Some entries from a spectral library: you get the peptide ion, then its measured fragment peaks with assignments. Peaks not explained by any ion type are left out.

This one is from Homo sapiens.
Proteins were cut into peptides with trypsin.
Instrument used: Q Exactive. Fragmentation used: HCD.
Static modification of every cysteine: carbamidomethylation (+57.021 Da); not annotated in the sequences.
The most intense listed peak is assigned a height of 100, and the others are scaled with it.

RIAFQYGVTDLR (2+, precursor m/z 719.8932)
101.071	5	immonium Q
120.081	7	immonium F
136.076	6	immonium Y
157.108	4	y1-H2O
158.092	3	y1-NH3
173.128	3	int. VT-CO
175.119	13	y1
201.123	4	int. VT
217.081	2	int. TD
229.118	3	int. DL
258.144	2	int. GVT
271.176	4	y2-NH3
288.202	100	y2
616.354	1	b5
710.887	2	p-H2O^2
711.380	21	p-NH3^2
779.416	1	b6
836.437	3	b7
907.511	2	a8
935.505	4	b8
1098.554	2	y9
1134.557	13	b10-NH3
1151.581	92	b10
1169.594	4	y10
1264.661	2	b11
1282.677	6	y11
Confidence: 99%